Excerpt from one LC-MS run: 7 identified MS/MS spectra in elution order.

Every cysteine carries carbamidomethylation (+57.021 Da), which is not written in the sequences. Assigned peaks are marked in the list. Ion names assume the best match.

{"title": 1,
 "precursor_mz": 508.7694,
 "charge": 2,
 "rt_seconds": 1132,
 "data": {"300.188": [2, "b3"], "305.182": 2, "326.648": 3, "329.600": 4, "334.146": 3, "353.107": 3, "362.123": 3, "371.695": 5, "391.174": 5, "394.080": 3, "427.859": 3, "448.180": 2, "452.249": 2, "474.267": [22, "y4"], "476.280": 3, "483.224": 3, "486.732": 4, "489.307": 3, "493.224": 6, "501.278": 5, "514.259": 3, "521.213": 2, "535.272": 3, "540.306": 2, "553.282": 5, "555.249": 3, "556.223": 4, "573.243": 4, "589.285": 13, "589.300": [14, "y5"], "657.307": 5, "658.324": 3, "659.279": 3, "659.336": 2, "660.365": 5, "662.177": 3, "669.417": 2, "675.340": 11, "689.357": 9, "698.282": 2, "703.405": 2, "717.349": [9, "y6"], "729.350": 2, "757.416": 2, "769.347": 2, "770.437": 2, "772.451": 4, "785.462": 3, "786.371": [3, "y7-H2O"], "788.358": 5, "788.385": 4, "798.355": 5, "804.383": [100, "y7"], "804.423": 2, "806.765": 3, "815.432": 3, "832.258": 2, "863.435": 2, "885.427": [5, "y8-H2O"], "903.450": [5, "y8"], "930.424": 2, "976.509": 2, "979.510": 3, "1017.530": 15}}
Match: IVSQDGIRE
Confidence: 99%
Mods: none
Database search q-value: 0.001
Measured neutral mass: 1015.524 Da

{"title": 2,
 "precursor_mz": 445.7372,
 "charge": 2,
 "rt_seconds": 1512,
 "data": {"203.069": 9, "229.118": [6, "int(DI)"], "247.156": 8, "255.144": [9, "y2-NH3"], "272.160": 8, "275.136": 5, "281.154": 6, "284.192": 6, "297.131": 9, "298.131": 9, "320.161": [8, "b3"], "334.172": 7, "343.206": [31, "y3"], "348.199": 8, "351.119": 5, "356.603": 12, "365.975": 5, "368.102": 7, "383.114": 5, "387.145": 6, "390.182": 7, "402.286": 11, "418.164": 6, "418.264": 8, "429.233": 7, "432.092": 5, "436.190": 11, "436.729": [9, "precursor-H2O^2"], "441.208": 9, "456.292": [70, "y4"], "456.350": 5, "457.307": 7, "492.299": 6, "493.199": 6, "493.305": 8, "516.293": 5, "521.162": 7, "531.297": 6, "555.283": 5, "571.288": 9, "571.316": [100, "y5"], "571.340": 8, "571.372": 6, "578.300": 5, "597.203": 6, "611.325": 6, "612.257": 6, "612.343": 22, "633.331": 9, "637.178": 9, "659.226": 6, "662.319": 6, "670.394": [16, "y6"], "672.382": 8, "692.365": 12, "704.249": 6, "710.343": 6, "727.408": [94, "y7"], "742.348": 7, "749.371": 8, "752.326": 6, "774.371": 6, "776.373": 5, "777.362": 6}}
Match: YGVDIAPR
Confidence: 99%
Mods: none
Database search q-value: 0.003
Measured neutral mass: 889.460 Da

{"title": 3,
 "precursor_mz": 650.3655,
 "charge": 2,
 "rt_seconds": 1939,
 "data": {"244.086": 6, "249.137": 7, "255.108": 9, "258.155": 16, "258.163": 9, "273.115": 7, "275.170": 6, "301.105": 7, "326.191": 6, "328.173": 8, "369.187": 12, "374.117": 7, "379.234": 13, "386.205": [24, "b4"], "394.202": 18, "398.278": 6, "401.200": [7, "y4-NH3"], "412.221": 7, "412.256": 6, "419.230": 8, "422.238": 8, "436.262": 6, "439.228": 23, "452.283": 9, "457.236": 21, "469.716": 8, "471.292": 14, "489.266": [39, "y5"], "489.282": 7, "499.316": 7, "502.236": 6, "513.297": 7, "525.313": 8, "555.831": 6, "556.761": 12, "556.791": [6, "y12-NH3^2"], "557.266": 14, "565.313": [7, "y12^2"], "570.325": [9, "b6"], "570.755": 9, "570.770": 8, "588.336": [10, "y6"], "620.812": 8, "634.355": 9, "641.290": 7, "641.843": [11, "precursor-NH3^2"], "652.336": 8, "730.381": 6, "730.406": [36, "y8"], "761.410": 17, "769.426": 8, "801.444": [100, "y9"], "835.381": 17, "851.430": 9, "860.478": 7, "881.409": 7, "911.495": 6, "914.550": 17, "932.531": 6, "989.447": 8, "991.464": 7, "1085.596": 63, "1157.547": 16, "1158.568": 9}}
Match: LGSQIAAAVAGDVK
Confidence: 85%
Other candidates: something unlisted, 15%
Mods: none
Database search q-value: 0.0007
Measured neutral mass: 1298.716 Da

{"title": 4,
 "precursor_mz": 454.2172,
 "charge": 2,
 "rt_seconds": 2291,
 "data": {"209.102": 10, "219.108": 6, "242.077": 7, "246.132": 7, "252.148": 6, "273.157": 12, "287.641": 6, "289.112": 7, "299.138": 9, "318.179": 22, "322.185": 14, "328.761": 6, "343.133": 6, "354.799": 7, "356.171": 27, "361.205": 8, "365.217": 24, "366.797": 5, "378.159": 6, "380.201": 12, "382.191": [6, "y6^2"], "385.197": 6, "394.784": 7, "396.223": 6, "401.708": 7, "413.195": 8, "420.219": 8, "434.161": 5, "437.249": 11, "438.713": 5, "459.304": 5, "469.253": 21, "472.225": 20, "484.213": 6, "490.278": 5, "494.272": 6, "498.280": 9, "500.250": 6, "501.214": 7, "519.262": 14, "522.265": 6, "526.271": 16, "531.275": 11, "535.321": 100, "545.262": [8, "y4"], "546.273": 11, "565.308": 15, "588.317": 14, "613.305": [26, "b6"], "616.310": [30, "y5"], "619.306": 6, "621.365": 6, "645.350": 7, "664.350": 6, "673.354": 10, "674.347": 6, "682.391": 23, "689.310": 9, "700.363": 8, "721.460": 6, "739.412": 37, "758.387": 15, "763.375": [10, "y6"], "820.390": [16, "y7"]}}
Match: SGFAHLFE
Confidence: 85%
Other candidates: something unlisted, 15%
Mods: none
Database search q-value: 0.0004
Measured neutral mass: 906.420 Da

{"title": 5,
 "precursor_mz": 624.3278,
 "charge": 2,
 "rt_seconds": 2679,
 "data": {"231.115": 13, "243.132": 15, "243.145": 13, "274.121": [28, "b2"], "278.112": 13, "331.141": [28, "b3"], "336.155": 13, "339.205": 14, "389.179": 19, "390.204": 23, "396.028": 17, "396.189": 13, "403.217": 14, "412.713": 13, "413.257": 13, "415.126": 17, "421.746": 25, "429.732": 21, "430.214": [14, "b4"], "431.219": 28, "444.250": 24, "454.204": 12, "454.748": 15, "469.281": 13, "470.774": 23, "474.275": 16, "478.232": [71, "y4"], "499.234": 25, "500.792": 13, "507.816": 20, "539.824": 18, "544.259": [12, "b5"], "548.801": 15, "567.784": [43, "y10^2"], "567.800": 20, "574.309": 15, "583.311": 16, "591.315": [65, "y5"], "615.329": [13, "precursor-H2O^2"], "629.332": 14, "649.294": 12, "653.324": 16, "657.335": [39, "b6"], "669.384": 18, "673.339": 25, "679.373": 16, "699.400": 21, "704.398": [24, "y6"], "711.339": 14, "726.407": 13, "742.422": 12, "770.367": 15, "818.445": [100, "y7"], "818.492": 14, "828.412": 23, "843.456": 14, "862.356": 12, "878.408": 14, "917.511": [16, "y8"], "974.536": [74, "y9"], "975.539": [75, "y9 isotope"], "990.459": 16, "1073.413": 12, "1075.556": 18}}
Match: LCGVNLLAQ[+0.9840]MK
Confidence: 95%
Mods: deamidation on Q9
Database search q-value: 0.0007
Measured neutral mass: 1246.641 Da

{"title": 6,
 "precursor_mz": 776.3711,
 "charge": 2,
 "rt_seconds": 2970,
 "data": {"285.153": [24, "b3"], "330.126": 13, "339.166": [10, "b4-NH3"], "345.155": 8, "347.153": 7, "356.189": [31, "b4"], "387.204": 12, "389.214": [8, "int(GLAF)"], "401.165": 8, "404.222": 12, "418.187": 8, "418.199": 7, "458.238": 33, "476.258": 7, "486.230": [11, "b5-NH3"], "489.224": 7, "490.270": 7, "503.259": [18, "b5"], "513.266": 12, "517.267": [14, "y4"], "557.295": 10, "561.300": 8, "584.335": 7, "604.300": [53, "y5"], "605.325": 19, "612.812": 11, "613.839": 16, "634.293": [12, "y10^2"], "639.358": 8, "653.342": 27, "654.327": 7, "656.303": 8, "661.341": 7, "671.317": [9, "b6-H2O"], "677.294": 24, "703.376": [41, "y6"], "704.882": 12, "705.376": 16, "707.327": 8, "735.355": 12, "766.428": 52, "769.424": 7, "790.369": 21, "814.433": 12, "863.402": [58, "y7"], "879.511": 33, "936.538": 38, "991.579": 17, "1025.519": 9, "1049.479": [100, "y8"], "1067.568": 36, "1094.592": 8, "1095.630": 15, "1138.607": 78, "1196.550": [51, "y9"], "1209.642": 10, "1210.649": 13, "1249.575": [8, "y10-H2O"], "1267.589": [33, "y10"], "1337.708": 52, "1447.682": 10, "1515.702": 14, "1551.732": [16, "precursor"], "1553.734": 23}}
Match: NGLAFWCVSDNLR
Confidence: 99%
Mods: only the fixed ones
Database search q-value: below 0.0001
Measured neutral mass: 1550.728 Da

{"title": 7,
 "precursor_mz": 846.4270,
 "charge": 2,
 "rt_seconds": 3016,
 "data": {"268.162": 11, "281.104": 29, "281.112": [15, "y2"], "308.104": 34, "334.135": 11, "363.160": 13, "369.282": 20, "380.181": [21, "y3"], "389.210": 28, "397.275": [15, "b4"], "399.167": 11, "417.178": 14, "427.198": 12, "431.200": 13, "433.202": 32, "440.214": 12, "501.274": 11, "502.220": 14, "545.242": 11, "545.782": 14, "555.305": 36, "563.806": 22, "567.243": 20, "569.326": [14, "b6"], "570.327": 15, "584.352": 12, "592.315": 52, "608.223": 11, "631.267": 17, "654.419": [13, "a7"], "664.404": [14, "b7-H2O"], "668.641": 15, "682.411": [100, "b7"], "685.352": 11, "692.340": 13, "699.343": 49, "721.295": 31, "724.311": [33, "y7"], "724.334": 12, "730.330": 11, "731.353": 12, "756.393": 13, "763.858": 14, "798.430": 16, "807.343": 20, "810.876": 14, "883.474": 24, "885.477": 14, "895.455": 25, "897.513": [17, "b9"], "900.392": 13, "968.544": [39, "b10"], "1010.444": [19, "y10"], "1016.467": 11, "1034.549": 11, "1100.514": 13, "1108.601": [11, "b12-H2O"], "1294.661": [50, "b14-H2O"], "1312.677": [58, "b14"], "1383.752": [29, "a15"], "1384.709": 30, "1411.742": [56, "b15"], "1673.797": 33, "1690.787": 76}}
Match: IVAIGDLSQASAGEVFD
Confidence: 90%
Mods: none
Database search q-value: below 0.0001
Measured neutral mass: 1690.839 Da

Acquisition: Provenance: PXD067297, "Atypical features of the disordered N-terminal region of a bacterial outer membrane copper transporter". This sample is of Caulobacter vibrioides NA1000 origin. Periplasmic/OM extraction with Zwittergent, FASP digestion with trypsin or trypsin/Glu-C, nanoElute C18 column, timsTOF Pro PASEF, Mascot search. Conditions of this sample: strain: NA1000; medium: PYE. Digestion was done with trypsin. Instrument for these spectra: timsTOF Pro.